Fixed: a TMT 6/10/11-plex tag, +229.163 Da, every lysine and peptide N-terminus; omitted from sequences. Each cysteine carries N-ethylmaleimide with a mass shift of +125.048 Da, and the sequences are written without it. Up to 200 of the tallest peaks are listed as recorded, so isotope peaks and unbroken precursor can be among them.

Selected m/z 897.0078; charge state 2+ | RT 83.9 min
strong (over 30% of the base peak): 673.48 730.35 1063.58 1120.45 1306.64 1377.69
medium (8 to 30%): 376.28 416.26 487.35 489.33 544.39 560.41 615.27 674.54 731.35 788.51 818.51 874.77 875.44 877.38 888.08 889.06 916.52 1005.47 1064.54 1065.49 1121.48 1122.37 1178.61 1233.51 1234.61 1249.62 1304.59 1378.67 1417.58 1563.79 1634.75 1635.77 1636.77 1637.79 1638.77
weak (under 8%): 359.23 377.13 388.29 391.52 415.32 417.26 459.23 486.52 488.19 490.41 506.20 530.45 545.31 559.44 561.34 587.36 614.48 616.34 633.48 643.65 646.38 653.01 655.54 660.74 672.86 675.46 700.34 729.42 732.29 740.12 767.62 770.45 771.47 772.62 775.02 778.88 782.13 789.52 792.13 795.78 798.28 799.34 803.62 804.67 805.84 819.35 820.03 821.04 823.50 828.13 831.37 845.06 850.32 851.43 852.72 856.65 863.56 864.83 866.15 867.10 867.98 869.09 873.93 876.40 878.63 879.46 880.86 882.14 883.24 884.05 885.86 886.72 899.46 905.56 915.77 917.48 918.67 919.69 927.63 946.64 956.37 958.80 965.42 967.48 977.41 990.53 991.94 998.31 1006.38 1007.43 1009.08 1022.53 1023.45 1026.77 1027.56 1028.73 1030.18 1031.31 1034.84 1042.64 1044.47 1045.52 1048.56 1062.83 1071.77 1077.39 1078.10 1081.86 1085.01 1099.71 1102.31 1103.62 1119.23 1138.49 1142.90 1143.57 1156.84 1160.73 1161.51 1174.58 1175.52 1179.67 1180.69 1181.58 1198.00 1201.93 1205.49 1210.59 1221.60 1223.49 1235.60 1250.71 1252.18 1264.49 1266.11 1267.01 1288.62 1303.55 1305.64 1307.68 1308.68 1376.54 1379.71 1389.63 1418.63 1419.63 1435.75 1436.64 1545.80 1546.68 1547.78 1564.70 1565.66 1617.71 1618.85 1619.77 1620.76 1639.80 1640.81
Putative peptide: WAGADFQDIALK (0.99)
Mods: only the fixed ones
Molecular formula: C78[13C]8H131N17[15N]2O22
Calculated mass: 1791.9925 Da
Precursor mass error: +4.8 ppm
Share of listed intensity explained: 65%
Backbone bonds with an ion: 11 of 11
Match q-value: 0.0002
Protein match: P2X purinoceptor 5 (P2rx5, Q91VE2)
Protein's organism: Mus musculus
Observed mass: 1792.001 Da
Matched peaks: 376.28: y1; 489.33: y2; 560.41: y3; 673.48: y4; 788.51: y5; 916.52: y6; 1063.58: y7; 1178.61: y8; 1249.62: y9; 1306.64: y10; 1377.69: y11; 416.26: b1; 487.35: b2; 544.39: b3; 615.27: b4; 730.35: b5; 877.38: b6; 1005.47: b7; 1120.45: b8; 1233.51: b9; 1304.59: b10; 1417.58: b11; 770.45: y5-H2O; 388.29: a1; 459.23: a2; 587.36: a4; 888.08: precursor-H2O^2+; 377.13: y1 isotope; 417.26: b1 isotope; 488.19: b2 isotope; 490.41: y2 isotope; 545.31: b3 isotope; 561.34: y3 isotope; 616.34: b4 isotope; 674.54: y4 isotope; 731.35: b5 isotope; 789.52: y5 isotope; 917.48: y6 isotope; 1006.38: b7 isotope; 1064.54: y7 isotope; 1121.48: b8 isotope; 1179.67: y8 isotope; 1234.61: b9 isotope; 1250.71: y9 isotope; 1305.64: b10 isotope; 1307.68: y10 isotope; 1378.67: y11 isotope; 1418.63: b11 isotope

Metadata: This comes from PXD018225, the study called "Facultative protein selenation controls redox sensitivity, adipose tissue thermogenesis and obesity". The sample was prepared from Mus musculus. Digestion protease: trypsin. MS instrument: LTQ Orbitrap Velos | fragmentation: CID. Fragment tolerance: 0.5 m/z.